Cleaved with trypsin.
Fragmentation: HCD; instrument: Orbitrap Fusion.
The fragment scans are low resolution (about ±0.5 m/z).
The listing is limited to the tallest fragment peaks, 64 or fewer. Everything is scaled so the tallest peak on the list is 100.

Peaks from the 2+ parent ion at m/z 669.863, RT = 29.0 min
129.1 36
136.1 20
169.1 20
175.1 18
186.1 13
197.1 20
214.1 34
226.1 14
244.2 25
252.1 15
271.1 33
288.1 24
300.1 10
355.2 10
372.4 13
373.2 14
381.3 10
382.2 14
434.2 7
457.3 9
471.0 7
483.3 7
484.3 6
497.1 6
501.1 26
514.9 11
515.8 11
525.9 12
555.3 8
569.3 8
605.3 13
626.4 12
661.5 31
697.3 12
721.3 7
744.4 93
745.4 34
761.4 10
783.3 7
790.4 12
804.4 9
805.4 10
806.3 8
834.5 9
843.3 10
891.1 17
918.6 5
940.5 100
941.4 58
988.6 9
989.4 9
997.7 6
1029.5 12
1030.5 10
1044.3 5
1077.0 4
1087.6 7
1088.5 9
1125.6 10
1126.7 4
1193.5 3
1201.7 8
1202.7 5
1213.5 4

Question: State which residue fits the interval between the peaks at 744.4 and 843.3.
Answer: Difference 98.9, in line with valine (V) (residue mass 99.1).

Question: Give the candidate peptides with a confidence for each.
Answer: VNGQPVPFQQPK
Posterior probability: 0.99

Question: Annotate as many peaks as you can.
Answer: y2 244.2; y3 372.4; y6 744.4; y7 843.3; y8 940.5; y8++ 471.0; y10 1125.6; b2 214.1; b3 271.1; y1-H2O 129.1; y2-H2O 226.1; y3-NH3 355.2; y4-NH3 483.3; b2-NH3 197.1; b4-H2O 381.3; b4-NH3 382.2; a2 186.1; y6 iso1 745.4; y8 iso1 941.4; y10 iso1 1126.7